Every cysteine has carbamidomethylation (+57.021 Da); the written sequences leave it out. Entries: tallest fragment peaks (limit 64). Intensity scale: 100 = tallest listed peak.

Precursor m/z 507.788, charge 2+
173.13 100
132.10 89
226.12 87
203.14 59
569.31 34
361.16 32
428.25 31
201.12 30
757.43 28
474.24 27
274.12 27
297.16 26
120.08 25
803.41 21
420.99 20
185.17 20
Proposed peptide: TVCLLPQAL 99%
Cleavages seen: 6 of 8
From protein: Probable branched-chain-amino-acid aminotransferase (BruAb2_0299, Q579F2)
Position in protein: 157-165
Protein's organism: Brucella abortus
Observed mass: 1013.561 Da
Peptide ends: one end was not made by the enzyme
Identified fragments: 173.13 a2 | 132.10 y1 | 226.12 PQ internal | 203.14 y2 | 569.31 b5-H2O | 361.16 b3 | 428.25 y4 | 201.12 b2 | 474.24 b4 | 274.12 CL internal | 297.16 PQA internal

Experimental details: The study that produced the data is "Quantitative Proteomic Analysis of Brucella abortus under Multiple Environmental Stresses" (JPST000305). Taxon: Brucella abortus. Conditions of this sample: strain: 104-M; material: cells. Proteolytic enzyme: trypsin. Spectrometer: Q Exactive.